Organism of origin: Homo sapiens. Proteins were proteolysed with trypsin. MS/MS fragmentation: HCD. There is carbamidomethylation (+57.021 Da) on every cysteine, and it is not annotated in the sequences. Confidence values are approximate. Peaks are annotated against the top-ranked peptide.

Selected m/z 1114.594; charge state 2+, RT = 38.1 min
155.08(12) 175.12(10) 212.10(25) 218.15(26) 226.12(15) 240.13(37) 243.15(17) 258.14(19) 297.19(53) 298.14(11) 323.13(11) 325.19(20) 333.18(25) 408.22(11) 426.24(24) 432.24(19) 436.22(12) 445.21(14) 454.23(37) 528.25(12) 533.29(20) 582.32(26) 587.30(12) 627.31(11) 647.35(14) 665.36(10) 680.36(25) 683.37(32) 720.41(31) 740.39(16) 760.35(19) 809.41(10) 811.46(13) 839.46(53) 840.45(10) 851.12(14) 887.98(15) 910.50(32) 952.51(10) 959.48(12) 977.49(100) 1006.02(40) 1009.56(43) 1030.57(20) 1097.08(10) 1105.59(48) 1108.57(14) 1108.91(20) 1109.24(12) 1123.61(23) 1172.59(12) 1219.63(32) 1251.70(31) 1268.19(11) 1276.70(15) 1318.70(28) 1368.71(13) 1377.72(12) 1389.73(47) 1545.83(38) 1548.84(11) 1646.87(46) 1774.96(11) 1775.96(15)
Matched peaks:
218.15 y(2)
333.18 y(3)
432.24 y(4)
533.29 y(5)
680.36 y(6)
809.41 y(7)
977.49 y(9)
1105.59 y(10)
1219.63 y(11)
1318.70 y(12)
1389.73 y(13)
1545.83 y(15)
1646.87 y(16)
1774.96 y(17)
887.98 y(17)++
952.51 y(18)++
155.08 b(2)
212.10 b(3)
325.19 b(4)
454.23 b(5)
582.32 b(6)
683.37 b(7)
740.39 b(8)
839.46 b(9)
910.50 b(10)
1009.56 b(11)
1123.61 b(12)
1251.70 b(13)
1548.84 b(16)
1006.02 b(20)++
959.48 y(9)-H2O
436.22 b(5)-H2O
665.36 b(7)-H2O
297.19 a(4)
426.24 a(5)
811.46 a(9)
240.13 int(EK-H2O)
243.15 int(NK)
258.14 int(EK)
298.14 int(PAE)
445.21 int(PAEF)
1775.96 y(17) isotope
Interpretation: GPGLEKTGVAVNKPAEFTVDAK (0.99)
Modifications: none; Elemental formula: C99H162N26O32; Calculated monoisotopic mass: 2227.1848 Da; Source protein: Filamin-A (FLNA, P21333); Residues: 679-700; Neutral mass: 2227.173 Da; Order not fixed by the main ion series: G1-P2, P14-A15, A21-K22